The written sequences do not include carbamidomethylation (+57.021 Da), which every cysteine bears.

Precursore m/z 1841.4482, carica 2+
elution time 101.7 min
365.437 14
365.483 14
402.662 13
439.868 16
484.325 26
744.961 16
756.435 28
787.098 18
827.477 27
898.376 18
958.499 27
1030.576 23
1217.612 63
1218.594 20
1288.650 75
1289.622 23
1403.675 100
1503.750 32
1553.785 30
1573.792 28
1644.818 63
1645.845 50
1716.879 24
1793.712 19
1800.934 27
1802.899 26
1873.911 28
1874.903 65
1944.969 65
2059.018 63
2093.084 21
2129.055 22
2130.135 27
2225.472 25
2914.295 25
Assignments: 484.325 y4, 756.435 y7, 827.477 y8, 958.499 y9, 1217.612 y12, 1288.650 y13, 1403.675 y14, 1573.792 y16, 1644.818 y17, 1802.899 y19, 1873.911 y20, 1874.903 y20 isotope, 1944.969 y21, 2129.055 y23
Candidate sequences:
1) AQAALQAVNSVQSGNLALAASAAAVDAGMAMAGQSPVLR picked at isotope +1 (60%)
2) AQAALQAVN[Deamidated]SVQSGNLALAASAAAVDAGMAMAGQSPVLR (10%)
3) AQ[Deamidated]AALQAVNSVQSGNLALAASAAAVDAGMAMAGQSPVLR (5%)
4) something unlisted (25%)
Precursor neutral mass: 3680.882 Da (M+1 peak)

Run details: The biological source of the sample is Homo sapiens. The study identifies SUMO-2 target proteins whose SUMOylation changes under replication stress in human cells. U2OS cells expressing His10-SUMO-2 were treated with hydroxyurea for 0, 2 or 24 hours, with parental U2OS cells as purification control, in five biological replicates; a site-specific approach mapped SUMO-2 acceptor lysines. Recorded for this sample: strain: U2OS; treatment: hydroxyurea; time: 24 h; extract: His10-SUMO-2 conjugate purification (denaturing). Peptides were produced with trypsin as the protease. Acquired with HCD fragmentation.